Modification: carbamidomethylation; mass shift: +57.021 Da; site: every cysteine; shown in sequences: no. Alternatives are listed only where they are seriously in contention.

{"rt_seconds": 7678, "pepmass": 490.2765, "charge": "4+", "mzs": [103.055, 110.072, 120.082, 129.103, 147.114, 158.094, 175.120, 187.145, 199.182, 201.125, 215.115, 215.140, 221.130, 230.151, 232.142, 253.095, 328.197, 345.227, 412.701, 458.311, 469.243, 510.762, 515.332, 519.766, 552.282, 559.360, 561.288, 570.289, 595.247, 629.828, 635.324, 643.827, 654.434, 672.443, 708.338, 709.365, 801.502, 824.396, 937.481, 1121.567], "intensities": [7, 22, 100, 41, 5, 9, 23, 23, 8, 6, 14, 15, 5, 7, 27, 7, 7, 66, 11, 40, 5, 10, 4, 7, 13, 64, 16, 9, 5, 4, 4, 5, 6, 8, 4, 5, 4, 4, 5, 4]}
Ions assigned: immonium F (120.082), y3 (345.227), y5 (559.360), y4 (458.311), y2 (232.142), internal-LT-28 (187.145), y1 (175.120), immonium H (110.072), b10-18(2+) (561.288), internal-LT (215.140), y2-17 (215.115), b7(2+) (412.701), b9-18(2+) (510.762), b10(2+) (570.289), y1-17 (158.094), y6 (672.443), y3-17 (328.197), internal-HD (253.095), b9(2+) (519.766), b2 (230.151), y6-18 (654.434), b8(2+) (469.243), b6 (709.365), b11(2+) (643.827), b8 (937.481), b7 (824.396), b10-18 (1121.567), y7-18 (801.502)
Leading candidate: TKENVHDLTTFLTLIGR
How sure: near certain
Next best: -
Calculated mass: 1957.0633 Da | Share of listed intensity explained: 83% | Protein's organism: Candida albicans | Measured neutral mass: 1957.077 Da

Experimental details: Origin (species): Candida albicans. The sample: material: isolated mitochondria; extract: FASP trypsin digest. The sample was digested using trypsin. Tandem mass spectra were obtained on LTQ Orbitrap Elite by means of HCD fragmentation.